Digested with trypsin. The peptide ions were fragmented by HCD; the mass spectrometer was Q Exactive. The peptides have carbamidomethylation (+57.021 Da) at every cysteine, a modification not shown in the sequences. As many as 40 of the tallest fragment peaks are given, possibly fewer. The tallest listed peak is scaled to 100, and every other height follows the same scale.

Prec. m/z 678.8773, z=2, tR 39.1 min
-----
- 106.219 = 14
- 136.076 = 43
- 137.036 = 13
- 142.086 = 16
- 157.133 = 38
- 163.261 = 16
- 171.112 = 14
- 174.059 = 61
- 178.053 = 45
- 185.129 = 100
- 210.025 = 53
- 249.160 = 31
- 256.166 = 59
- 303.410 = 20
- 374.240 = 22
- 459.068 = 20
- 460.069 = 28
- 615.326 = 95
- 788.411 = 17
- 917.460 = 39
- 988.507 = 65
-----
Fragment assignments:
374.240 y3 +NLK
988.507 y9
185.129 b2 +LA
256.166 b3 +A
157.133 a2
Assignment: LAAIAESNNVNLK
Estimated probability: 99%
Modifications: none; Chemical formula: C58H101N17O20; Calculated mass: 1355.7409 Da; Explained intensity: 35%; Measured neutral mass: 1355.740 Da; Order taken from the database: L1-A2, A5-V10, N11-K13